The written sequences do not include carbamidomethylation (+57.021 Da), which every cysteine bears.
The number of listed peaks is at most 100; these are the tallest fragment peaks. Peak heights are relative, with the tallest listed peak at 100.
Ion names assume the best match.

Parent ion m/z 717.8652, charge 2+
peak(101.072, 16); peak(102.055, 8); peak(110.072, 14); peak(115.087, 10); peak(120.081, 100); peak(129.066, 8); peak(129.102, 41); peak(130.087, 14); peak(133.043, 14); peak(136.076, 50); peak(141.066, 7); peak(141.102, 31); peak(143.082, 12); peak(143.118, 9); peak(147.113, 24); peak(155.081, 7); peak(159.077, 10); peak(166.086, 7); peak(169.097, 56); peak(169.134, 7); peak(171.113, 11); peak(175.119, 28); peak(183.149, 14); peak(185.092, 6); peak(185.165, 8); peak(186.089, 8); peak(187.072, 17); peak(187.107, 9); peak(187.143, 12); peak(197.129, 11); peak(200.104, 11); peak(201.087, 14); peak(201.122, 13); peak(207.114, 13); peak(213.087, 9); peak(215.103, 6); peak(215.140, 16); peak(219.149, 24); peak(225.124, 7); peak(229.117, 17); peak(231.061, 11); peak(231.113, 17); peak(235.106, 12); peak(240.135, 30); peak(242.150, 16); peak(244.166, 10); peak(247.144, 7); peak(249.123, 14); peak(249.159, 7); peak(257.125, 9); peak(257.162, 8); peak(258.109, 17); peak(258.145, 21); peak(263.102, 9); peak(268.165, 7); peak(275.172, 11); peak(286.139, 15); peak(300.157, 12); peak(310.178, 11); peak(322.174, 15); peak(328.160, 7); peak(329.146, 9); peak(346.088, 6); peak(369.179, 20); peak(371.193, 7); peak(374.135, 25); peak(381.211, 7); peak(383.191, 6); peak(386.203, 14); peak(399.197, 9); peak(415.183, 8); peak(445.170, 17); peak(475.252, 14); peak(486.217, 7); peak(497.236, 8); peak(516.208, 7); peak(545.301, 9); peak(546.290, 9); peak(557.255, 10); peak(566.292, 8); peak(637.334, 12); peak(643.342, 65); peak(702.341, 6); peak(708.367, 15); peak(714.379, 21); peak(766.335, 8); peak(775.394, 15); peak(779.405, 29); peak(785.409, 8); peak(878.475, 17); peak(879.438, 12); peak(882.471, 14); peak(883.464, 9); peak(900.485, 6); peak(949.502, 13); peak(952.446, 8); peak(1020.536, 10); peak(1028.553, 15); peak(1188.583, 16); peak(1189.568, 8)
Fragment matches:
136.076 → immonium Y
129.102 → y1-H2O
779.405 → y8
147.113 → y1
258.145 → a3
878.475 → y9
187.072 → b2
242.150 → int(AAV)
286.139 → b3
708.367 → y7
475.252 → y10²⁺
130.087 → y1-NH3
949.502 → y10
300.157 → int(VEA)
637.334 → y6
310.178 → y2
1020.536 → y11
557.255 → b6
159.077 → a2
257.125 → int(AAN)
415.183 → b4
566.292 → y5
102.055 → immonium E
371.193 → int(VEAA)
328.160 → int(AAAN)
486.217 → b5
381.211 → y3
Putative peptide: ADVEAAVAAANAAYK
Confidence: 0.99
PTMs: none; Error: +0.5 ppm; Matched intensity: 28%; Organism: Phaeocystis antarctica; Precursor neutral mass: 1433.716 Da; Residues the ladder does not order: A1-D2, N11-A12

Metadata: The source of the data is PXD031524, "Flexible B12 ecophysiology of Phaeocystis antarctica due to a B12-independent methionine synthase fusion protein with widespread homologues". Sample organism: Phaeocystis antarctica. Digestion of the proteins employed trypsin. Mass spectrometer: Q Exactive.